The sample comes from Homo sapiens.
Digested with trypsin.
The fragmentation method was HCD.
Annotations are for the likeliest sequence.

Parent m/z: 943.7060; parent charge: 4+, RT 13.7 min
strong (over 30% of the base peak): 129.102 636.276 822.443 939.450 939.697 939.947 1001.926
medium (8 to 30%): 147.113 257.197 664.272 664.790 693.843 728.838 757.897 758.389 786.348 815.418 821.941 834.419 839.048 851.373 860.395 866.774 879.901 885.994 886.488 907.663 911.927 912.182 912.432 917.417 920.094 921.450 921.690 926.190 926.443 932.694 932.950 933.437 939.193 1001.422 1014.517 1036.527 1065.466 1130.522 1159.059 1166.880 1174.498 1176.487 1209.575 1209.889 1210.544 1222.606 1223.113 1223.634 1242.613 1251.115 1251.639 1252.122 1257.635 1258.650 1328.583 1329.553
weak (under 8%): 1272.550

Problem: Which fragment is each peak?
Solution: 147.113: y1+ +K, 664.272: y5+, 860.395: y7+ +PV, 917.417: y8+ +G, 1174.498: y10+ +PC(cam), 636.276: y11++ +P, 1328.583: y12+ +G, 664.790: y12++, 728.838: y13++ +K, 786.348: y14++ +D, 1001.422: y18++, 1065.466: y19++ +K, 839.048: y22+++ +EKK, 920.094: y24+++ +KD, 257.197: b2+ +KK, 129.102: b2++, 1014.517: b8+, 1257.635: b10+ +KD, 693.843: b11++ +E, 757.897: b12++ +K, 821.941: b13++ +K, 885.994: b14++ +K, 1036.527: b17++ +GED, 1222.606: b20++ +EDK, 815.418: b20+++, 1251.115: b21++ +G, 834.419: b21+++, 866.774: b22+++ +P, 1242.613: b21-NH3++, 939.193: precursor-H2O++++, 939.450: precursor-NH3++++, 822.443: b13++ 13C, 886.488: b14++ 13C, 939.697: precursor-NH3++++ 13C, 939.947: precursor-NH3++++ 13C2, 1001.926: y18++ 13C

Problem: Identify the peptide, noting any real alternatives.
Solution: KKQQEKEDKDEKKKGEDEDKGPPC(cam)GPVNC(cam)NEK - 0.99

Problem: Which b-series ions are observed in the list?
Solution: b2, b8, b10, b11, b12, b13, b14, b17, b20, b21 and b22.